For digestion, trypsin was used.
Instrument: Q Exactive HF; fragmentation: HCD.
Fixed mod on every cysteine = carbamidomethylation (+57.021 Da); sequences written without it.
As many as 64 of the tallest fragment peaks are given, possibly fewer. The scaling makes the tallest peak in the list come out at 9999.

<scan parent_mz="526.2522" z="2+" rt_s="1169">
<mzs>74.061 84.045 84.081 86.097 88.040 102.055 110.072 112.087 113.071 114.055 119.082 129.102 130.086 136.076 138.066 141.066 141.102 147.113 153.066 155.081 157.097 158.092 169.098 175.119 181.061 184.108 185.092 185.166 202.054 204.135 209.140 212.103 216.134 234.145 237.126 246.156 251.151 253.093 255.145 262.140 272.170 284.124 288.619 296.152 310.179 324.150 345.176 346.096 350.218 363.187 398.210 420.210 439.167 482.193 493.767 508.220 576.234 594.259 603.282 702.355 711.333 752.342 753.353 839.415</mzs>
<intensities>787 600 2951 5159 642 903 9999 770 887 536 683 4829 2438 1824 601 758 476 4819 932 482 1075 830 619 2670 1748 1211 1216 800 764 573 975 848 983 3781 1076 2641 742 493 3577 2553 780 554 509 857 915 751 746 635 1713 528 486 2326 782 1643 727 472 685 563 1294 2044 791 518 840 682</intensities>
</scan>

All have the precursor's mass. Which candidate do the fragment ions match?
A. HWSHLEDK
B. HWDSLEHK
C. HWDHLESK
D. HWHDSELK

(C)
Matched b and y ions per candidate: 3 for A, 3 for B, 7 for C and 5 for D.

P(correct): 0.99
Identified fragments:
110.072  imm H
86.097  imm L/I
129.102  y1-18
147.113  y1
234.145  y2
84.081  imm K-17
130.086  y1-17
216.134  y2-18
102.055  imm E
296.152  a2
711.333  y6-17
439.167  b3
324.150  b2
345.176  y3-18
576.234  b4
88.040  imm D
84.045  imm E-18
363.187  y3
288.619  b4^2
Probable second peptide in the scan: VLHVQNDAR (2+, m/z 526.29): y1 175.119, y2 246.156, b3 350.218, y5 603.282, y6 702.355, y7 839.415